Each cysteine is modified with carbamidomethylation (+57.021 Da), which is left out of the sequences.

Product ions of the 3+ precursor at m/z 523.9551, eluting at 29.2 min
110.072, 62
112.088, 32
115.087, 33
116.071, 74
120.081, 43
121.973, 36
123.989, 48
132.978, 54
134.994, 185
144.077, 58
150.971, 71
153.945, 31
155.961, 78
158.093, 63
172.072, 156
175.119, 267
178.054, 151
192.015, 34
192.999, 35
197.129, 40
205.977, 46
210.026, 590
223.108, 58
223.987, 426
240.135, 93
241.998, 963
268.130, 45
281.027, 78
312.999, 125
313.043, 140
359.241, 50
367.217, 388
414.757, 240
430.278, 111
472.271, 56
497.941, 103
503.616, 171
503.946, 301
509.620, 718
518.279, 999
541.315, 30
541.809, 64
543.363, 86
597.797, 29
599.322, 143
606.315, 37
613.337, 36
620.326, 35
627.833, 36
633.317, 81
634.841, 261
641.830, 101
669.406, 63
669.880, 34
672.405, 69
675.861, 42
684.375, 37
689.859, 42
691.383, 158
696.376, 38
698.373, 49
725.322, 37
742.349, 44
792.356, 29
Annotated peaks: y1 175.119 | y3 359.241 | y4 430.278 | y5 543.363 | y6 672.405 | y7++ 414.757 | y8++ 472.271 | b1 172.072 | b6 742.349 | b10++ 606.315 | b11++ 641.830 | b12++ 698.373 | y1-NH3 158.093 | y9-H2O++ 541.315 | y9-NH3++ 541.809 | y10-NH3++ 599.322 | y11-NH3++ 634.841 | y12-NH3++ 691.383 | b2-NH3 268.130 | b6-NH3 725.322 | b10-NH3++ 597.797 | b11-NH3++ 633.317 | b12-NH3++ 689.859 | a1 144.077 | prec-NH3+++ 518.279 | Imm-R-NH3 112.088
ID: (carb)-QLADRDRELAALR
Reliability: high, 85%
Other contenders: none of these [very low, 15%]
Theoretical neutral mass: 1568.8383 Da; Precursor mass error: +3.3 ppm; Stretches of unproven order: L2-R5

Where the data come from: Source organism: Candidatus Nitrospira inopinata. Cells lysed in urea/thiourea, reduced with DTT, alkylated with iodoacetamide, trypsin digested, desalted on C18 ZipTips; nanoLC-MS on Q Exactive HF, Orbitrap MS 350-1550 m/z at 120,000 resolution. The protease used was trypsin. Mass spectrometer Q Exactive HF, fragmentation HCD.